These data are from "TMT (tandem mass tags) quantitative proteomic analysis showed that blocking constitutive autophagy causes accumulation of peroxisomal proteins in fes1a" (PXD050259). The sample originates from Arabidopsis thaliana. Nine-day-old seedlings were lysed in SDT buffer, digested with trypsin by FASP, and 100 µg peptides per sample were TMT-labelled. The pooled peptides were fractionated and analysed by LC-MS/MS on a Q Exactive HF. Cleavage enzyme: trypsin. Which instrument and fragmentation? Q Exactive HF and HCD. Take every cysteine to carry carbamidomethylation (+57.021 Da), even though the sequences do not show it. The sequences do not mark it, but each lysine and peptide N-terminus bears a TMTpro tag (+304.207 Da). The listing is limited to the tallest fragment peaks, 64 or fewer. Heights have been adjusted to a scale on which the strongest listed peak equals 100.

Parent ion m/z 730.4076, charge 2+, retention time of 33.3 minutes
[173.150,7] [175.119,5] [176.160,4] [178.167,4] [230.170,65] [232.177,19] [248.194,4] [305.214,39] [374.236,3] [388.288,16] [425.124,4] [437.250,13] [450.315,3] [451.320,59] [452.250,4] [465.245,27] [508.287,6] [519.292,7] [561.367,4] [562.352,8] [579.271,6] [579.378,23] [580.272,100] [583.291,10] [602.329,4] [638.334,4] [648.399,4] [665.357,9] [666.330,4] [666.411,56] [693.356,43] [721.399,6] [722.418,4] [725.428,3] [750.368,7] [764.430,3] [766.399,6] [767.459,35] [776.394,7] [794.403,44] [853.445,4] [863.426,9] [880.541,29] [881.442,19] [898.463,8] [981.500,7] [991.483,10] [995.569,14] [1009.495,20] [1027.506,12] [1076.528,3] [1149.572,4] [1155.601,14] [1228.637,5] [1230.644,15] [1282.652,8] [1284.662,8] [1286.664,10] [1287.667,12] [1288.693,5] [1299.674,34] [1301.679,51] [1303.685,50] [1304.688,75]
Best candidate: CDLTSQK (99%)
Monoisotopic mass: 1458.7998 Da | Precursor mass error: +0.6 ppm | Share of listed intensity explained: 53% | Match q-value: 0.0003 | Neutral mass: 1458.801 Da
Marked peaks:
[173.150,7](unassigned) [175.119,5](unassigned) [176.160,4](unassigned) [178.167,4](unassigned) [230.170,65](unassigned) [232.177,19](unassigned) [248.194,4](unassigned) [305.214,39](whole tag) [374.236,3](unassigned) [388.288,16](unassigned) [425.124,4](unassigned) [437.250,13](a1) [450.315,3](unassigned) [451.320,59](y1) [452.250,4](unassigned) [465.245,27](b1) [508.287,6](unassigned) [519.292,7](unassigned) [561.367,4](y2-H2O) [562.352,8](y2-NH3) [579.271,6](unassigned) [579.378,23](y2) [580.272,100](b2) [583.291,10](unassigned) [602.329,4](unassigned) [638.334,4](unassigned) [648.399,4](y3-H2O) [665.357,9](a3) [666.330,4](unassigned) [666.411,56](y3) [693.356,43](b3) [721.399,6](precursor-H2O²⁺) [722.418,4](unassigned) [725.428,3](unassigned) [750.368,7](unassigned) [764.430,3](unassigned) [766.399,6](unassigned) [767.459,35](y4) [776.394,7](b4-H2O) [794.403,44](b4) [853.445,4](a5) [863.426,9](b5-H2O) [880.541,29](y5) [881.442,19](b5) [898.463,8](unassigned) [981.500,7](a6) [991.483,10](b6-H2O) [995.569,14](y6) [1009.495,20](b6) [1027.506,12](unassigned) [1076.528,3](unassigned) [1149.572,4](unassigned) [1155.601,14](unassigned) [1228.637,5](unassigned) [1230.644,15](unassigned) [1282.652,8](unassigned) [1284.662,8](unassigned) [1286.664,10](unassigned) [1287.667,12](unassigned) [1288.693,5](unassigned) [1299.674,34](unassigned) [1301.679,51](unassigned) [1303.685,50](unassigned) [1304.688,75](unassigned)